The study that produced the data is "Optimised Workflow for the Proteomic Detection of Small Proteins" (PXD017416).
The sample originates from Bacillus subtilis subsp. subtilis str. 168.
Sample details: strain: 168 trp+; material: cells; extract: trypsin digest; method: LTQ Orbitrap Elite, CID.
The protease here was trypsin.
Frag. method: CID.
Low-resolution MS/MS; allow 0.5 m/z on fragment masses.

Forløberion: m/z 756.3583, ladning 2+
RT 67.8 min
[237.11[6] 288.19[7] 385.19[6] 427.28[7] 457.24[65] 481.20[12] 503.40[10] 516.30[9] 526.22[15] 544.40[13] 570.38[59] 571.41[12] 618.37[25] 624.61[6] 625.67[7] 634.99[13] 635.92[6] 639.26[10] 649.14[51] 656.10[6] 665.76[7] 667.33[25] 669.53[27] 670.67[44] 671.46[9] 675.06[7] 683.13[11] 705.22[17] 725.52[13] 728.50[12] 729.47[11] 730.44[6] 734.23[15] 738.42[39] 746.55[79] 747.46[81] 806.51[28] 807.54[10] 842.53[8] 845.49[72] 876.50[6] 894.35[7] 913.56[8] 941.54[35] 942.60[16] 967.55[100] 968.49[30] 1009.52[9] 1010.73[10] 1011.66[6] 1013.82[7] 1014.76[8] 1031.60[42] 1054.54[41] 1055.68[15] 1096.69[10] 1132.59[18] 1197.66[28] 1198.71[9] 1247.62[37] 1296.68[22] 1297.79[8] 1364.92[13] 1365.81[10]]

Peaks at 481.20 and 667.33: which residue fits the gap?
The gap comes to 186.13. The residue that fits is tryptophan (W), residue mass 186.08.

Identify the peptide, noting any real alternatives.
#1 YTDTWVQDENLK, probability 99%

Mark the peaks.
a2 237.11, b4 481.20, y4 503.40, y8++ 516.30, y5 618.37, y10++ 624.61, a5 639.26, b5 667.33, y11++ 675.06, y6-H2O 728.50, y6 746.55, p-H2O++ 747.46, y7 845.49, b7-H2O 876.50, b7 894.35, b8 1009.52, y8 1031.60, y9 1132.59, y10 1247.62

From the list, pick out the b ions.
b4, b5, b7 and b8.

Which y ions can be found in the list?
y4, y5, y6, y7, y8, y9, y10 and y11.

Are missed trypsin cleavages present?
None.